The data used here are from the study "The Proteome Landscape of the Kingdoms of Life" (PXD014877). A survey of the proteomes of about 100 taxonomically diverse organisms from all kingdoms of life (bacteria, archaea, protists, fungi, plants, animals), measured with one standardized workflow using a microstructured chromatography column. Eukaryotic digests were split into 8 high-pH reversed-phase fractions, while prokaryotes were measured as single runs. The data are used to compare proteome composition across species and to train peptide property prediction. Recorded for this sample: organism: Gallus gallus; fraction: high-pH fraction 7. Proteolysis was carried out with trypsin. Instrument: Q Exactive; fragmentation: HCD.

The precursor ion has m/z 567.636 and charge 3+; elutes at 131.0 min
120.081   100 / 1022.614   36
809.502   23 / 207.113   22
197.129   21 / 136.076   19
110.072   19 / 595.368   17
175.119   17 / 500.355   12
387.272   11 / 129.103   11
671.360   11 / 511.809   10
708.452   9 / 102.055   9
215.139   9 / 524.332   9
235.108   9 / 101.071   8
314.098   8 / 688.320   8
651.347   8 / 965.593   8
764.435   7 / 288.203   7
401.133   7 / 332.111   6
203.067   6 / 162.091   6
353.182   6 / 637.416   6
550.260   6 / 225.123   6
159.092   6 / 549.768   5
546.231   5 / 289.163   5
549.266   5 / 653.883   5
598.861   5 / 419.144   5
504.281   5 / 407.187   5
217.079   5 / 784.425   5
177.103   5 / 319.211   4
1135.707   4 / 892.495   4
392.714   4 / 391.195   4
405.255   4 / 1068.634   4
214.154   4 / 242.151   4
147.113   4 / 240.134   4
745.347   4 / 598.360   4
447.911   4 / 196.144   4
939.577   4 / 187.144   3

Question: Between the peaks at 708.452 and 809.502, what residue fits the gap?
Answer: It works out to 101.050, which fits threonine (T) (residue mass 101.048).

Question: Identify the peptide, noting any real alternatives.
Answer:
1) FSDSEIGGVTIAHVIR | 99%

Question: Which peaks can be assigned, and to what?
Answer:
m/z 120.081: F immonium
m/z 1022.614: y10
m/z 809.502: y7
m/z 207.113: a2
m/z 197.129: internal TI-H2O
m/z 110.072: H immonium
m/z 595.368: y5
m/z 175.119: y1
m/z 387.272: y3
m/z 511.809: y10(2+)
m/z 708.452: y6
m/z 102.055: E immonium
m/z 215.139: internal TI
m/z 524.332: y4
m/z 235.108: b2
m/z 314.098: internal DSE-H2O
m/z 965.593: y9
m/z 288.203: y2
m/z 332.111: internal DSE
m/z 203.067: internal SD
m/z 419.144: internal SDSE
m/z 1135.707: y11
m/z 405.255: y7(2+)
m/z 187.144: internal TI-CO